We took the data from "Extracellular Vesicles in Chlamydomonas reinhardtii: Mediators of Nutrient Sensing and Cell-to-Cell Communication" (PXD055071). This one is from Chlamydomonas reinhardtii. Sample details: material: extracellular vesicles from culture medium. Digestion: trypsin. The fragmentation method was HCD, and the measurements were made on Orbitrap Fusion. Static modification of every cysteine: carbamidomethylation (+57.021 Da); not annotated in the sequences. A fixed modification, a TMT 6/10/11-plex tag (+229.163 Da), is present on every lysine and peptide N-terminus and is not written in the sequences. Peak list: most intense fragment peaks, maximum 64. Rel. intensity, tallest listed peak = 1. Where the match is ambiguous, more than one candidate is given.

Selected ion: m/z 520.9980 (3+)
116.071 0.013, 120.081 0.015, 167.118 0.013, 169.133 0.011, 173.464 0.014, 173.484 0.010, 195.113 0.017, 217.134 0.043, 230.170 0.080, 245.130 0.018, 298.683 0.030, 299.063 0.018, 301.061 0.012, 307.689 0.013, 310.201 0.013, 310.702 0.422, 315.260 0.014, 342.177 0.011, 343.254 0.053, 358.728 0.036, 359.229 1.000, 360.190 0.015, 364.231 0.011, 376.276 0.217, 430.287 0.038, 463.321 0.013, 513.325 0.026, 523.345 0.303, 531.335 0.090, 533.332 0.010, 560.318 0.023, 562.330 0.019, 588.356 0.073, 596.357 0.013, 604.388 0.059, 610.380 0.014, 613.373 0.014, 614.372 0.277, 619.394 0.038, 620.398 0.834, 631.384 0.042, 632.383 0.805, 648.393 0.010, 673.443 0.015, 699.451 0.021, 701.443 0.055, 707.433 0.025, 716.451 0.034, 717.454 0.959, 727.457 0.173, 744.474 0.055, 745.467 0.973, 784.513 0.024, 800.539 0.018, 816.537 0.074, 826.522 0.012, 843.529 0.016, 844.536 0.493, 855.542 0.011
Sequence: LSTTIVPPFK
Reliability: very strong
Modifications: only the fixed ones
Chemical formula: C69[13C]8H127N13[15N]2O18
Theoretical neutral mass: 1559.9693 Da
Observed mass: 1559.972 Da
Order taken from the database: none
Peak labels: 120.081 F immonium | 167.118 PP-CO internal | 195.113 PP internal | 217.134 PF-CO internal | 230.170 intact tag | 245.130 PF internal | 310.702 y3++ | 315.260 a1 | 343.254 b1 | 359.229 y4++ | 376.276 y1 | 430.287 b2 | 513.325 b3-H2O | 523.345 y2 | 531.335 b3 | 604.388 a4 | 614.372 b4-H2O | 620.398 y3 | 632.383 b4 | 717.454 y4 | 727.457 b5-H2O | 745.467 b5 | 816.537 a6 | 826.522 b6-H2O | 844.536 b6